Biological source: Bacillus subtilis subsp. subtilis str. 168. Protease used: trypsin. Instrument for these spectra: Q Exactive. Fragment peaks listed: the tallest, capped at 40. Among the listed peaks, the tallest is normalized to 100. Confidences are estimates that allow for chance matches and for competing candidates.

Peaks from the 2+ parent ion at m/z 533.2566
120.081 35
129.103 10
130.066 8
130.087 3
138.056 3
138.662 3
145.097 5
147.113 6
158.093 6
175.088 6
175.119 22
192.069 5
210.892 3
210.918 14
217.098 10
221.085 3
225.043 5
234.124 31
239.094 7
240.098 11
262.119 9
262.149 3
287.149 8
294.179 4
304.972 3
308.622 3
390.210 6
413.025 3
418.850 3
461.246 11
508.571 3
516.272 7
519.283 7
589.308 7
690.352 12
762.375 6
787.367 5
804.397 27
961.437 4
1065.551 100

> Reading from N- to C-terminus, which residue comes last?
R, that is, arginine.

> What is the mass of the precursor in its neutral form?
1064.499 Da, obtained as 2 × (m/z − 1.00728).

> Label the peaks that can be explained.
- y1+ +R, 175.12
- y3+ +TN, 390.21
- y4+ +A, 461.25
- y5+ +Q, 589.31
- y6+ +T, 690.35
- y7+ +N, 804.40
- b2+ +NF, 262.12
- y1-NH3+, 158.09
- y7-NH3+, 787.37
- a2+, 234.12
- immonium F, 120.08

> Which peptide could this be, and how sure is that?
NFNTQATNR
P(correct): 99%

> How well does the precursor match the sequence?
We calculate m/z 533.2572, so the error is -1.2 ppm.

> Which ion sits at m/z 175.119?
Peak m/z 175.119 -> y1+: the last residue (R), charge 1+.

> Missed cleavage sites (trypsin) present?
None were missed.